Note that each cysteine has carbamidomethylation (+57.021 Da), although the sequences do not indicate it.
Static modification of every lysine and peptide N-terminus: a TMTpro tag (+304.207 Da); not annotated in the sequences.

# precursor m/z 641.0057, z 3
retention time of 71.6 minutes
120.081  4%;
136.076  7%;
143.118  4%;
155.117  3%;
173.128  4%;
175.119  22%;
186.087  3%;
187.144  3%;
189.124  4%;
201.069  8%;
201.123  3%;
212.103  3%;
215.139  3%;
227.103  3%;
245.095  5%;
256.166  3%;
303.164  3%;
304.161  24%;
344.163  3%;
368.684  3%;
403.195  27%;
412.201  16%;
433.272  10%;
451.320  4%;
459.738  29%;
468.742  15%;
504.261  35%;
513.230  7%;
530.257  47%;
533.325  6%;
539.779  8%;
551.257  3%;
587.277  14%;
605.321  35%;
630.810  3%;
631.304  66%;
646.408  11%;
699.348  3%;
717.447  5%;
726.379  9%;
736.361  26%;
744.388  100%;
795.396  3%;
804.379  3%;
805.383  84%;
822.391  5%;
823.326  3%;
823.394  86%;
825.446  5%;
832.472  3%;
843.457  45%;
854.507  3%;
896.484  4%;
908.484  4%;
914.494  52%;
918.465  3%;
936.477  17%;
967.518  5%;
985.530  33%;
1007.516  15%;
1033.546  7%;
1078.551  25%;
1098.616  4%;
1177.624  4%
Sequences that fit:
1) QGDMSLAAVLTPEER (99%)
Matched intensity: 75% | Bonds covered: 12 of 14 | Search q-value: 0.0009 | Protein match: EPM2A-interacting protein 1 (Epm2aip1, Q8VEH5) | Residues: 83-97 | Neutral mass: 1919.995 Da | Stretches of unproven order: G2-D3, P12-E13
Fragment matches:
* 175.12 = y1+
* 304.16 = y2+
* 530.26 = y4+
* 631.30 = y5+
* 744.39 = y6+
* 843.46 = y7+
* 914.49 = y8+
* 985.53 = y9+
* 1098.62 = y10+
* 433.27 = b1+
* 605.32 = b3+
* 736.36 = b4+
* 823.39 = b5+
* 936.48 = b6+
* 1007.52 = b7+
* 1078.55 = b8+
* 1177.62 = b9+
* 513.23 = y4-NH3+
* 726.38 = y6-H2O+
* 825.45 = y7-H2O+
* 896.48 = y8-H2O+
* 967.52 = y9-H2O+
* 805.38 = b5-H2O+
* 918.47 = b6-H2O+
* 795.40 = a5+
* 908.48 = a6+
* 173.13 = int. SL-CO
* 187.14 = int. LT-CO
* 201.12 = int. SL
* 215.14 = int. LT
* 227.10 = int. PE
* 256.17 = int. LAA

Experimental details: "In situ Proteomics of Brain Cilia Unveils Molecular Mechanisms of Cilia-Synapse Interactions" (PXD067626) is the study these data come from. The origin of the sample is Mus musculus. Sample conditions: extract: streptavidin-enriched biotinylated proteins; fraction: fraction 4. The digesting enzyme was trypsin. The fragmentation method was HCD.